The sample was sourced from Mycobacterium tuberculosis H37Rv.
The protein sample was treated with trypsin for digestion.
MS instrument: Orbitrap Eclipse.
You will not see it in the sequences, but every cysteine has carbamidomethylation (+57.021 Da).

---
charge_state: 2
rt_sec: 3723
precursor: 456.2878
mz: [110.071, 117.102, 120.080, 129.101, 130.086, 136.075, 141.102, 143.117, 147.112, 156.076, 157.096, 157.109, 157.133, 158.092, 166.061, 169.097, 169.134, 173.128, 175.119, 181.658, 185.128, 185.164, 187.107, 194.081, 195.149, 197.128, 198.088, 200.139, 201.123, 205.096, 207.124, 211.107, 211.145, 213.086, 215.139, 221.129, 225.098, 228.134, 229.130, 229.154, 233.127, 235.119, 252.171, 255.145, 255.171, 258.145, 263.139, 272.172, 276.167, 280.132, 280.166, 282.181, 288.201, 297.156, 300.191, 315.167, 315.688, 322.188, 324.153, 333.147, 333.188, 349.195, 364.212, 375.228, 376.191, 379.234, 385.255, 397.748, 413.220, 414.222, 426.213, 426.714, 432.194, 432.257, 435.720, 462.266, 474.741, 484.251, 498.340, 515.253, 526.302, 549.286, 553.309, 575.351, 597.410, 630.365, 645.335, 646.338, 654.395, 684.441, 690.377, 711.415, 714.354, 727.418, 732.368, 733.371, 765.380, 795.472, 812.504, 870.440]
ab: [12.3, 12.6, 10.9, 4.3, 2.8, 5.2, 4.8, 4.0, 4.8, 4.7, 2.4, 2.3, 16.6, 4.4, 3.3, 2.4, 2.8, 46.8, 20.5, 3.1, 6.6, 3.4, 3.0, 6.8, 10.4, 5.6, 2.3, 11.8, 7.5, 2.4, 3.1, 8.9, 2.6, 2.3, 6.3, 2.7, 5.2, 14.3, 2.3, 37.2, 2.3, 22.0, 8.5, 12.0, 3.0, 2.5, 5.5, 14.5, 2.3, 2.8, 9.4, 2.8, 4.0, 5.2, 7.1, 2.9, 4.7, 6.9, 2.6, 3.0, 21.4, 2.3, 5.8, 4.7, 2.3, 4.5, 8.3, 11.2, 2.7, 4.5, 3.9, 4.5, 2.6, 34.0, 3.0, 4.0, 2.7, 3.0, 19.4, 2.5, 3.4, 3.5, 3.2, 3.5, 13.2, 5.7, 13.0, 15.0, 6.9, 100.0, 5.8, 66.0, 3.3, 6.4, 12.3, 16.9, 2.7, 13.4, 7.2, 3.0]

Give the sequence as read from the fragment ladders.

Precursor: m/z 456.2878; charge: 2+; neutral mass: 910.561 Da.

y series, read from the C-terminus, beginning at water plus a proton (19.018):
y1 175.119: +156.101 = R
y2 272.172: +97.053 = P
y3 385.255: +113.083 = L/I
y4 498.340: +113.085 = L/I
y5 597.410: +99.070 = V
y6 684.441: +87.031 = S
y7 812.504: +128.063 = Q
Spacing between the final y ion and MH+: 99.06 = V

From a start of one proton (1.007), the b ions read from the N-terminal end:
b2 228.134: +227.127 = a gap, perhaps A + R, or L/I + N, or Q + V
b3 315.167: +87.033 = S

Peptide match VQSVLLPR; calc. mass 910.560 Da. Note that the steps do not separate L from I.

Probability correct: 99%
Fragment assignments: 157.109 (y1-H2O), 158.092 (y1-NH3), 175.119 (y1), 200.139 (a2), 211.107 (b2-NH3), 228.134 (b2), 255.145 (y2-NH3), 272.172 (y2), 282.181 (internal SVL-H2O), 297.156 (b3-H2O), 300.191 (internal SVL), 315.167 (b3), 385.255 (y3), 397.748 (y7-H2O++), 498.340 (y4), 597.410 (y5), 684.441 (y6), 795.472 (y7-NH3), 812.504 (y7)